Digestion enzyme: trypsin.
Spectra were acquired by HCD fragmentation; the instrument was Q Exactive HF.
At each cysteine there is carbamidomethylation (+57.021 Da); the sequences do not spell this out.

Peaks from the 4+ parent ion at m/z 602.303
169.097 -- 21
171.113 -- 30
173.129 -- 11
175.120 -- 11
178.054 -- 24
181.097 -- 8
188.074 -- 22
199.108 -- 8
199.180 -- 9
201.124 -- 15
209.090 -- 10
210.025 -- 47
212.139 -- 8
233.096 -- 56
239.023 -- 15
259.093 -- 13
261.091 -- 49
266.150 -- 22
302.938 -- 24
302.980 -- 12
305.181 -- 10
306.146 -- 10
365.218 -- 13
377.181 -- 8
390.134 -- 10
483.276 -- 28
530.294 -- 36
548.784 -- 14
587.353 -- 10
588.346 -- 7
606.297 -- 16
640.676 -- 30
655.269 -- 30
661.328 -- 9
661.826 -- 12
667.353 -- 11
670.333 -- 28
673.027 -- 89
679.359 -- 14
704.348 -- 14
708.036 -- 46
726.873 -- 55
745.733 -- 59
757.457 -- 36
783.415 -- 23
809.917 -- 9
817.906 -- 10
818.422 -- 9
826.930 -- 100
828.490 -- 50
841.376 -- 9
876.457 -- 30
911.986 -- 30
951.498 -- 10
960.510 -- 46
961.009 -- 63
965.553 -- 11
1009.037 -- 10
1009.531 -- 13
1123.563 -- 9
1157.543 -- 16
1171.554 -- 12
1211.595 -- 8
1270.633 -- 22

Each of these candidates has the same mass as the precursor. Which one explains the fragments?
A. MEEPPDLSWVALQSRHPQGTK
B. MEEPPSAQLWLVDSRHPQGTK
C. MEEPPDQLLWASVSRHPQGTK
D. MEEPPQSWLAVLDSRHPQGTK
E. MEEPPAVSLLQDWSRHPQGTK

Candidate E.

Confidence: almost certain, 99%
Interpreted peaks:
y3+ 305.181
y5+ 530.294
y6+ 667.353
y9++ 548.784
y10+ 1211.595
y10++ 606.297
y11++ 670.333
y12++ 726.873
y13++ 783.415
y14++ 826.930
y15++ 876.457
y16++ 911.986
y17++ 960.510
y17+++ 640.676
y18++ 1009.037
y18+++ 673.027
b2+ 261.091
b3+ 390.134
b8+ 841.376
y11-H2O++ 661.328
y14-NH3++ 818.422
y17-H2O++ 951.498
a2+ 233.096
internal PA 169.097
internal AV 171.113
internal SL-CO 173.129
internal SL 201.124
internal EE 259.093
internal PPA 266.150
internal PPAV 365.218
y11-H2O++ isotope 661.826
y17++ isotope 961.009
y18++ isotope 1009.531